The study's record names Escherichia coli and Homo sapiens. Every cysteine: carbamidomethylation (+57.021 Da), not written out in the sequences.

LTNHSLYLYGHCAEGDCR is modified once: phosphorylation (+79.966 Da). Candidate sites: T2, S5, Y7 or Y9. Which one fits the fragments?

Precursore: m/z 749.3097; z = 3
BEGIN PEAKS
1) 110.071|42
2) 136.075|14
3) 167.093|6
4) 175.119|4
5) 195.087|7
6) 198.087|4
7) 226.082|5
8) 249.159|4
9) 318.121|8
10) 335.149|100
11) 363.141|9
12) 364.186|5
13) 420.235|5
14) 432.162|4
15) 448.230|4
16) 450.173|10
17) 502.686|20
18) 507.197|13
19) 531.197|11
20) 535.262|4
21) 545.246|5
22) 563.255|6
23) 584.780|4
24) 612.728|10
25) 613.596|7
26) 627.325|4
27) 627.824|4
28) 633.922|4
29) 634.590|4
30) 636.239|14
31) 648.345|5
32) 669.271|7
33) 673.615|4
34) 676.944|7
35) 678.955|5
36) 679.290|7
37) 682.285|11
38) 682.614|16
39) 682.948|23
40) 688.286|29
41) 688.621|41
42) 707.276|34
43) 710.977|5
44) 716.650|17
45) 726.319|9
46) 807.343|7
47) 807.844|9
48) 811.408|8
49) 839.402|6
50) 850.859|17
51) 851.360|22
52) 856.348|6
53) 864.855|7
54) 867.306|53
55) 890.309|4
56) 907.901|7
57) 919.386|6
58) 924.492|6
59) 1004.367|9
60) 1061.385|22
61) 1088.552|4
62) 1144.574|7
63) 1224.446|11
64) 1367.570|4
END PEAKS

T2, not S5, is consistent with y14++ at 850.859 and y15++ at 919.386. Ion(s) y13++ at 807.343, y14++ at 850.859 and y15++ at 919.386: match for T2, no match for Y7. For y10++ at 612.728, y14++ at 850.859 and y10 at 1224.446, T2 gives a match and placement on Y9 gives none. The site turns out to be T2: LT[+79.9663]NHSLYLYGHCAEGDCR.

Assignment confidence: 0.98
Fragment annotation:
H immonium: 110.071
Y immonium: 136.075
int(GH-CO): 167.093
y1: 175.119
int(GH): 195.087
y2-NH3: 318.121
y2: 335.149
int(SLY): 364.186
y3-H2O: 432.162
b4-H3PO4: 448.230
y3: 450.173
y8++: 502.686
y4: 507.197
y9++: 531.197
b5-H3PO4: 535.262
y10++: 612.728
y5: 636.239
b6-H3PO4: 648.345
y11++: 669.271
y6: 707.276
p-H3PO4+++: 716.650
y13++: 807.343
y13++ M+1: 807.844
b7-H3PO4: 811.408
y14++: 850.859
y14++ M+1: 851.360
y7: 867.306
y15++: 919.386
b8-H3PO4: 924.492
y8: 1004.367
y9: 1061.385
b10-H3PO4: 1144.574
y10: 1224.446